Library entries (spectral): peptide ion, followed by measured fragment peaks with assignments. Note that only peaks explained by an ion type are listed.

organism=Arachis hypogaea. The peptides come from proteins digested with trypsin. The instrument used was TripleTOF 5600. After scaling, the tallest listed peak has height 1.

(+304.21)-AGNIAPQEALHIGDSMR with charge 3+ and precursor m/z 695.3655
- 110.072 | 0.397 immonium H
- 175.122 | 0.182 y1
- 223.156 | 0.137 internal LH-CO
- 251.148 | 0.170 internal LH
- 355.160 | 0.288 internal PQE
- 376.247 | 0.225 b1
- 393.194 | 0.391 y3
- 433.266 | 0.140 b2
- 519.315 | 0.189 a3
- 547.310 | 1.000 b3
- 565.247 | 0.279 y5
- 660.393 | 0.170 b4
- 678.321 | 0.215 y6
- 731.450 | 0.275 b5
- 815.371 | 0.325 y7
- 928.462 | 0.131 y8
- 1156.626 | 0.123 b9
- 1353.658 | 0.209 y12
ID confidence: firm

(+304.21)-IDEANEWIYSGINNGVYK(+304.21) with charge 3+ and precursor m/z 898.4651
- 136.075 | 0.419 immonium Y
- 159.089 | 0.649 immonium W
- 418.295 | 0.579 b1
- 451.312 | 0.470 y1
- 533.322 | 0.245 b2
- 614.373 | 0.348 y2
- 662.369 | 0.246 b3
- 733.399 | 0.188 b4
- 770.456 | 0.220 y4
- 847.434 | 0.280 b5
- 976.498 | 1.000 b6
- 1162.570 | 0.465 b7
- 1275.646 | 0.194 b8
ID confidence: firm